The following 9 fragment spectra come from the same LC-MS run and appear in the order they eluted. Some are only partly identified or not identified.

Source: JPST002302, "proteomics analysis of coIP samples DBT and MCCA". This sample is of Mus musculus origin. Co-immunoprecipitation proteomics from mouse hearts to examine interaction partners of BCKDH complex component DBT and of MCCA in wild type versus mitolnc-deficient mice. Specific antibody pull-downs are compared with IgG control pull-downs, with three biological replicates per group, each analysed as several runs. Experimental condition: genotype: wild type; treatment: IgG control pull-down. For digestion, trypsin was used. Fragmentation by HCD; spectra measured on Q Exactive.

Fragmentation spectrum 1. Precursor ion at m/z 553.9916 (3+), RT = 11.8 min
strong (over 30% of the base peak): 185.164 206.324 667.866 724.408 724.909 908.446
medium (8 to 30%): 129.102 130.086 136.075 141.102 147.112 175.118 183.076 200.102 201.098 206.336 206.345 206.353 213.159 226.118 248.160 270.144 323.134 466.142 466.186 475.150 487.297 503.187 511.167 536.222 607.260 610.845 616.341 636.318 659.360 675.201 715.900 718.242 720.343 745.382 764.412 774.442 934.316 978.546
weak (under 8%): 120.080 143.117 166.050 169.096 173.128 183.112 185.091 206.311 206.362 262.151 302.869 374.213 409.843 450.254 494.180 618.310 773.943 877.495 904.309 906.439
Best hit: LVINGK[Carbamidomethyl]TLKGETTTK, probability 75% / something else, probability 25%
Observed mass: 1658.953 Da
What each peak is: 185.164 -> a2 | 724.909 -> y13^2 iso1 | 667.866 -> y12^2 | 724.408 -> y13^2 | 213.159 -> b2 | 129.102 -> y1-H2O | 636.318 -> y6 | 610.845 -> y11^2 | 978.546 -> y9 | 147.112 -> y1 | 248.160 -> y2 | 130.086 -> y1-NH3 | 715.900 -> y13-NH3^2 | 764.412 -> y7 | 774.442 -> y14^2 iso1 | 877.495 -> y8 | 618.310 -> y6-H2O | 773.943 -> y14^2 | 450.254 -> y4

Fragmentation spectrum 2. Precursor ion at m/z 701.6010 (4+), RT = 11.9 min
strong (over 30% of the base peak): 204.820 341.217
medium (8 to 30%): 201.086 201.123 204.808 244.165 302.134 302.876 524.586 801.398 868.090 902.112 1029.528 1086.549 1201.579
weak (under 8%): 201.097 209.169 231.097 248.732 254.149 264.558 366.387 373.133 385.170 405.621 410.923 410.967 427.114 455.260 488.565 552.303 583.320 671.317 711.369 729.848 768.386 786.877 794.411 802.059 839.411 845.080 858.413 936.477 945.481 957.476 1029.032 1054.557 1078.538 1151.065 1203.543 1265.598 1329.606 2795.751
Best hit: VTAETEN[Deamidated]GKTVTIKEDQVM[Oxidation]QQNPPK as its M+1 isotope, probability 90%
Matched intensity: 40%
Cleavages seen: 14 of 24
Source protein: Myosin-6 (Myh6, Q02566)
Observed mass: 2802.375 Da (M+1 peak)
What each peak is: 341.217 -> y3 | 201.123 -> b2 | 244.165 -> y2 | 302.134 -> int. TAE | 1029.528 -> y18^2 iso1 | 1086.549 -> y19^2 | 868.090 -> y23^3 | 801.398 -> y21^3 | 957.476 -> y8 | 1151.065 -> y20^2 | 794.411 -> y7-CH4SO | 1329.606 -> y11 | 936.477 -> y16^2 | 1029.032 -> y18^2 | 858.413 -> y7 | 711.369 -> y6 | 254.149 -> b3-H2O | 455.260 -> y4 | 373.133 -> int. EDQ | 583.320 -> y5

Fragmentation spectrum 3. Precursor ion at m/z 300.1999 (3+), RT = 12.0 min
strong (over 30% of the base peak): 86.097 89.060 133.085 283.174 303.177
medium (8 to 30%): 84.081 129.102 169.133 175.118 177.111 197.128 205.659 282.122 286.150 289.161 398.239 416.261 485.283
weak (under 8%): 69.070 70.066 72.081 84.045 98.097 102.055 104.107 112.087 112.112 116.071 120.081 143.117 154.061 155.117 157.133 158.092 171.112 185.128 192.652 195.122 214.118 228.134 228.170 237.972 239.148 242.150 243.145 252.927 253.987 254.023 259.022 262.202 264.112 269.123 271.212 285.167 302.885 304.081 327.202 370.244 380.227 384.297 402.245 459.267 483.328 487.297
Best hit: LKGLALQR, probability 55% / something else, probability 45%
Observed mass: 897.578 Da
What each peak is: 86.097 -> L/I immonium | 303.177 -> y2 | 84.081 -> K-NH3 immonium | 416.261 -> y3 | 175.118 -> y1 | 286.150 -> y2-NH3 | 370.244 -> int. KGLA | 84.045 -> Q-NH3 immonium | 158.092 -> y1-NH3 | 483.328 -> b5 | 487.297 -> y4 | 271.212 -> a3 | 242.150 -> int. GLA | 285.167 -> y2-H2O | 112.087 -> R-NH3 immonium

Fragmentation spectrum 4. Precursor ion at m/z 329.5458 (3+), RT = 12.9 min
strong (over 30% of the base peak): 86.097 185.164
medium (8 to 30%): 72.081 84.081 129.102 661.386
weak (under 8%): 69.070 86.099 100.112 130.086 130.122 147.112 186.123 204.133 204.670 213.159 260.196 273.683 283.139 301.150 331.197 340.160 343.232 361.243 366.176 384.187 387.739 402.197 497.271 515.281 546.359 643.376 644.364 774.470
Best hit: LVIN[Deamidated]GKTLK, probability 99%
Matched intensity: 90%
Cleavages seen: 6 of 8
Source protein: Immunoglobulin G-binding protein G (spg, P06654)
Observed mass: 985.616 Da
What each peak is: 86.097 -> L/I immonium | 185.164 -> a2 | 661.386 -> y6 | 72.081 -> V immonium | 129.102 -> y1-H2O | 84.081 -> K-NH3 immonium | 213.159 -> b2 | 361.243 -> y3 | 546.359 -> y5 | 147.112 -> y1 | 402.197 -> int. N[Deamidated]GKT | 130.086 -> y1-NH3 | 387.739 -> y7^2 | 643.376 -> y6-H2O | 331.197 -> y6^2 | 774.470 -> y7 | 301.150 -> int. N[Deamidated]GK | 644.364 -> y6-NH3 | 273.683 -> y5^2 | 186.123 -> int. GK | 260.196 -> y2 | 343.232 -> y3-H2O

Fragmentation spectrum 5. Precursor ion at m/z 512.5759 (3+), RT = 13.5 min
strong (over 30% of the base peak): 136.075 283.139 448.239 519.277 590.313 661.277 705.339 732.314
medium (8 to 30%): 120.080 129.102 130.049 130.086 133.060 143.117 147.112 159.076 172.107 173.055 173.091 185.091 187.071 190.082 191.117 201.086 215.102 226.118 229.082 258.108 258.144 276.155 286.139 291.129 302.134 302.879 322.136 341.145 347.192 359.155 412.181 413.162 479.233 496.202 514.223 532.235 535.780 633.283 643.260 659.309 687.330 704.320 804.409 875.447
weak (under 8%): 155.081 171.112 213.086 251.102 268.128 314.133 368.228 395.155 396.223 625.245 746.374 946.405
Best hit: [Acetyl]-GETTTEAVDAATAEK, probability 75% / something else, probability 25%
Observed mass: 1534.706 Da
What each peak is: 705.339 -> y7 | 590.313 -> y6 | 448.239 -> y4 | 519.277 -> y5 | 347.192 -> y3 | 258.144 -> y2-H2O | 276.155 -> y2 | 159.076 -> int. DA-CO | 804.409 -> y8 | 147.112 -> y1 | 143.117 -> int. AV-CO | 187.071 -> int. DA | 129.102 -> y1-H2O | 201.086 -> a2 | 643.260 -> b6-H2O | 258.108 -> int. DAA | 173.091 -> int. AT | 215.102 -> int. VD | 359.155 -> int. DAAT | 687.330 -> y7-H2O | 302.134 -> a3 | 413.162 -> b4-H2O | 130.086 -> y1-NH3 | 229.082 -> b2 | 875.447 -> y9 | 286.139 -> int. AVD | 171.112 -> int. AV | 155.081 -> int. AT-H2O | 946.405 -> b9

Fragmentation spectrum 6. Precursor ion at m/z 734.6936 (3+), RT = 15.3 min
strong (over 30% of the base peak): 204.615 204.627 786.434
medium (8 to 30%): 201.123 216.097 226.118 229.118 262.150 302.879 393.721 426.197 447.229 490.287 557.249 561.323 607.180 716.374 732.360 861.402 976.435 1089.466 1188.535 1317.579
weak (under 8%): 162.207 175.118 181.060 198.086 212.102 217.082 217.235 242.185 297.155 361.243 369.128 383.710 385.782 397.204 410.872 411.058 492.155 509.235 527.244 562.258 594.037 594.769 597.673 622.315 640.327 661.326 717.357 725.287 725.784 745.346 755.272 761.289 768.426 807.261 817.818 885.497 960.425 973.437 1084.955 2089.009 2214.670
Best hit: VESQ[Deamidated]LKDGDTNEVPQAETLK, probability 30% / VESQLKDGDTN[Deamidated]EVPQAETLK, probability 30% / something else, probability 40%
Observed mass: 2201.059 Da
What each peak is (top candidate): 786.434 -> y7 | 393.721 -> y7^2 | 201.123 -> a2 | 229.118 -> b2 | 1188.535 -> b11 | 1317.579 -> b12 | 426.197 -> int. PQAE | 561.323 -> y5 | 490.287 -> y4 | 768.426 -> y7-H2O | 297.155 -> int. PQA | 527.244 -> int. PQAET | 885.497 -> y8 | 640.327 -> int. PQAETL | 594.769 -> b11^2 | 973.437 -> b9 | 361.243 -> y3 | 242.185 -> y2-H2O

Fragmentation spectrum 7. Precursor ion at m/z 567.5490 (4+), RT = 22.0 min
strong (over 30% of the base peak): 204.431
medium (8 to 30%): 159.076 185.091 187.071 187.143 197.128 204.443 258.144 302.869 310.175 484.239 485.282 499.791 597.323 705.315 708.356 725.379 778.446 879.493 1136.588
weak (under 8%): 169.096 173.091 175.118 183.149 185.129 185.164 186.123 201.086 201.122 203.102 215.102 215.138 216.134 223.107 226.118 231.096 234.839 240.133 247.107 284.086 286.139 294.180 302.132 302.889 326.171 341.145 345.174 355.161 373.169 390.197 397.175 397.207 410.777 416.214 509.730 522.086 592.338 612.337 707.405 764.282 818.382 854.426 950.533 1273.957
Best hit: TLKGETTTEAVDAATAEK[Carbamidomethyl]VFK, probability 35% / something else, probability 65%
Observed mass: 2266.167 Da
What each peak is: 879.493 -> y7 | 187.143 -> a2 | 197.128 -> y3^2 | 1136.588 -> y10 | 778.446 -> y6 | 294.180 -> y2 | 950.533 -> y8 | 612.337 -> b6-H2O | 707.405 -> y5 | 215.138 -> b2

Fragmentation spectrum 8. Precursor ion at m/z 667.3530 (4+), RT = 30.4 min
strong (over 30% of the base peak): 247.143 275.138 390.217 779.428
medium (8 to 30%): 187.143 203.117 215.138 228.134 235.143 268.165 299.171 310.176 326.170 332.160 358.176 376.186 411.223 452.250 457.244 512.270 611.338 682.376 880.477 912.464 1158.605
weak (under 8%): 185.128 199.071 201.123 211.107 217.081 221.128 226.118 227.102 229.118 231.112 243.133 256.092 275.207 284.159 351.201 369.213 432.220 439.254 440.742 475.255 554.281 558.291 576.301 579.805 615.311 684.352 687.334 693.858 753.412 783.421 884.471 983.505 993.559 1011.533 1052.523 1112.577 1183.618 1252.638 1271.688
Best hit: [Delta:H(2)C(2)]-TFTVTEKPEVIDASELTPAVTTYK, probability 85% / something else, probability 15%
Matched intensity: 75%
Cleavages seen: 15 of 23
Source protein: Immunoglobulin G-binding protein G (spg, P06654)
Observed mass: 2665.383 Da
What each peak is: 779.428 -> y7 | 247.143 -> a2 | 390.217 -> y7^2 | 275.138 -> b2 | 376.186 -> b3 | 682.376 -> y6 | 512.270 -> y4 | 880.477 -> y8 | 611.338 -> y5 | 358.176 -> b3-H2O | 457.244 -> b4-H2O | 1158.605 -> b10 | 411.223 -> y3 | 215.138 -> int. LT | 326.170 -> int. PEV | 268.165 -> int. PAV | 187.143 -> int. LT-CO | 310.176 -> y2 | 693.858 -> b12^2 | 201.123 -> int. TV | 687.334 -> b6-H2O | 199.071 -> int. SE-H2O | 993.559 -> y9 | 1271.688 -> b11 | 554.281 -> int. PEVID | 475.255 -> b4 | 558.291 -> b5-H2O | 369.213 -> int. TPAV | 217.081 -> int. SE | 440.742 -> y8^2 | 576.301 -> b5 | 211.107 -> int. EV-H2O | 229.118 -> int. EV | 579.805 -> b10^2 | 227.102 -> int. PE | 439.254 -> int. PEVI | 243.133 -> int. EL

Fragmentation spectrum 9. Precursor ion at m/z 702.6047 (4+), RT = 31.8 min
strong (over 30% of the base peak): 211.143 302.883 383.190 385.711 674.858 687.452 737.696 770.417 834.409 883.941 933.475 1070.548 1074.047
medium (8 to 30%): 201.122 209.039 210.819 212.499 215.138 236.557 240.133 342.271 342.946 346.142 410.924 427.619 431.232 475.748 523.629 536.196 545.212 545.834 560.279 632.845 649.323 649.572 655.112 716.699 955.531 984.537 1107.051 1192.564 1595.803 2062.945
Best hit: LTPIGDPTM[Oxidation]VVEW[Dioxidation]LHDGKPLEAANR, probability 30% / LTPIGDP[Oxidation]TMVVEW[Dioxidation]LHDGKPLEAANR, probability 5% / something else, probability 65%
Observed mass: 2806.390 Da
What each peak is (top candidate): 770.417 -> y7 | 883.941 -> y15^2 | 834.409 -> y14^2 | 933.475 -> y16^2 | 737.696 -> y19^3 | 383.190 -> int. PIGD | 1070.548 -> y10 | 385.711 -> y7^2 | 955.531 -> y9 | 215.138 -> b2 | 560.279 -> y5 | 346.142 -> int. PTM[Oxidation] | 431.232 -> y4